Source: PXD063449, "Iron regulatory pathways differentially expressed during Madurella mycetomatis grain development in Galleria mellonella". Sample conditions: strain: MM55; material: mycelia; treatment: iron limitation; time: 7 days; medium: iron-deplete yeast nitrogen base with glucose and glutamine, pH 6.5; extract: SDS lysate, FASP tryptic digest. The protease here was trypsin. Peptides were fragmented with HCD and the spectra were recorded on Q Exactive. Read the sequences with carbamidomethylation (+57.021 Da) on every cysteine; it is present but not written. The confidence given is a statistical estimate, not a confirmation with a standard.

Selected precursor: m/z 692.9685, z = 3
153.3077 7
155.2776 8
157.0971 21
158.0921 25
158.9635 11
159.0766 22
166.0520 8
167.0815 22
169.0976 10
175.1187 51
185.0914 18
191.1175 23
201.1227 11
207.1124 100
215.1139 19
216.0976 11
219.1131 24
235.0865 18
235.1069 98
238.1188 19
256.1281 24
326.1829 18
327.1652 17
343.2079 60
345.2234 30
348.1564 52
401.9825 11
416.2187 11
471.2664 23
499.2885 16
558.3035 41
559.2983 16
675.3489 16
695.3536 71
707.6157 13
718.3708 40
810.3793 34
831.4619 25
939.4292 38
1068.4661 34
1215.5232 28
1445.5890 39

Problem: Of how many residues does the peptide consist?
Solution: 19 residues long.

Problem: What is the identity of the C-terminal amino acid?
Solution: R, arginine.

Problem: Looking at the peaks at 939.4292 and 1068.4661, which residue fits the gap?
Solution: It works out to 129.0369, which fits glutamate (E) (residue mass 129.0426).

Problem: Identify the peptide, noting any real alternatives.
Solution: YAAPSAADDFEEDHSQPAR (99%)

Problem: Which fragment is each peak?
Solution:
157.0971	int PS-CO
158.0921	y1-NH3
159.0766	int SA
167.0815	int PS-H2O
169.0976	int AP
175.1187	y1
185.0914	int PS
207.1124	a2
216.0976	int SQ
235.1069	b2
238.1188	int APS-H2O
256.1281	int APS
326.1829	y3-NH3
327.1652	int AAPS
343.2079	y3
471.2664	y4
558.3035	y5
695.3536	y6
810.3793	y7
939.4292	y8
1068.4661	y9
1445.5890	y12